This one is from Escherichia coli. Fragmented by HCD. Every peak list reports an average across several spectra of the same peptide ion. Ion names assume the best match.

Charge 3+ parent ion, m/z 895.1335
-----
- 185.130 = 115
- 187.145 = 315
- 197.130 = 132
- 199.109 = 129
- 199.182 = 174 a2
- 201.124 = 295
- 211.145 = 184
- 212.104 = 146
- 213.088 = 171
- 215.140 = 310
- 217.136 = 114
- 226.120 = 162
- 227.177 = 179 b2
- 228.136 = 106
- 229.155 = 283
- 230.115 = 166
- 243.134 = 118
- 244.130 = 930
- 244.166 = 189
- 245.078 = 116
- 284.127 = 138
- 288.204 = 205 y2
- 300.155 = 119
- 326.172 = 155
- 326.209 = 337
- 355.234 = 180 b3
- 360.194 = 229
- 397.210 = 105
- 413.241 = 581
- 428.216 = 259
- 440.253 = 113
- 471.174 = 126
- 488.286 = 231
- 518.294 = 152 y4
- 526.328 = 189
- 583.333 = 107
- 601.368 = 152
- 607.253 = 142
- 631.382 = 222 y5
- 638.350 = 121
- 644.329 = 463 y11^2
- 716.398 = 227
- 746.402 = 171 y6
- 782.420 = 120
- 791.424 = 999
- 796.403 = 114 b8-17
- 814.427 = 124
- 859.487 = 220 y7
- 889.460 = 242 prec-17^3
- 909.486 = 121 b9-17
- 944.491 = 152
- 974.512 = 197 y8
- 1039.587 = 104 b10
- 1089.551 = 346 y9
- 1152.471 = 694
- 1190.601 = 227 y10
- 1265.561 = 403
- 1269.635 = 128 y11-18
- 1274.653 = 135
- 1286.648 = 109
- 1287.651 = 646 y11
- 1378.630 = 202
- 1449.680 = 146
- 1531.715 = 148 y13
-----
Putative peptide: LLQVGGNMLLLDEPTN(deam)DLDIETLR
Estimated confidence: 99%
Other contenders: none
Modified residues: deamidation on N16 | Theoretical neutral mass: 2682.3786 Da | Share of listed intensity explained: 29% | Cleavages seen: 13 of 23 | Source protein: Energy-dependent translational throttle protein EttA (ettA, P0A9W3) | Residues: 458-481 | Taxon: Escherichia coli